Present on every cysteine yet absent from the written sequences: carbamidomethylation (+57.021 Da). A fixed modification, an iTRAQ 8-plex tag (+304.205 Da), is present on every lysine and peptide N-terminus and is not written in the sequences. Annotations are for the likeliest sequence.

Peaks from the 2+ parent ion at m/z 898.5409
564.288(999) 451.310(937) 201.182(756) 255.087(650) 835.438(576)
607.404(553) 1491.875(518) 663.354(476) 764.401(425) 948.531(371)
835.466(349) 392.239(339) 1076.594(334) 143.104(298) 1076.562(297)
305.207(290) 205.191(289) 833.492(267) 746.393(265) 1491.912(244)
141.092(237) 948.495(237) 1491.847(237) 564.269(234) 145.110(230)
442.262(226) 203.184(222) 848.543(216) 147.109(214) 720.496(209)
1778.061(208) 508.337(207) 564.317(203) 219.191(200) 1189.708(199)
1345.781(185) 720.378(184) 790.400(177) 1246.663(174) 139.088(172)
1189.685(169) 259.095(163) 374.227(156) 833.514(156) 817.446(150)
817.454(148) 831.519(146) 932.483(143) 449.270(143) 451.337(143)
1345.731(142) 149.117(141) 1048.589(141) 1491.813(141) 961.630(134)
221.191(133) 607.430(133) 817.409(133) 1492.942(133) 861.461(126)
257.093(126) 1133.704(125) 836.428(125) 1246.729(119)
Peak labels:
305.207 → whole tag
392.239 → b1
449.270 → b2
451.310 → y1
564.288 → b3
607.404 → y3
663.354 → b4
720.496 → y4
746.393 → b5-H2O
764.401 → b5
817.446 → b6-H2O
831.519 → y5-NH3
835.438 → b6
848.543 → y5
948.531 → b7
961.630 → y6
1048.589 → a8
1076.594 → b8
1133.704 → y8
1189.685 → b9
1246.663 → b10
1345.781 → b11
Peptide matches:
#1 SGDVTALQIGVK	firm, 99%
Chemical formula: C65[13C]14H138N20[15N]2O24
Calculated monoisotopic mass: 1795.0665 Da
Explained intensity: 44%
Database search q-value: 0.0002
Taxon: Arachis hypogaea
Order not shown by the fragments: none

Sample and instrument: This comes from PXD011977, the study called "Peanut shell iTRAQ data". The sample was prepared from Arachis hypogaea. Sample details: run type: fraction series; material: shell; extract: high-pH reversed-phase peptide fraction; itraq channels: mixed treatment conditions. The sample was digested using trypsin. What were the spectra measured on? TripleTOF 5600.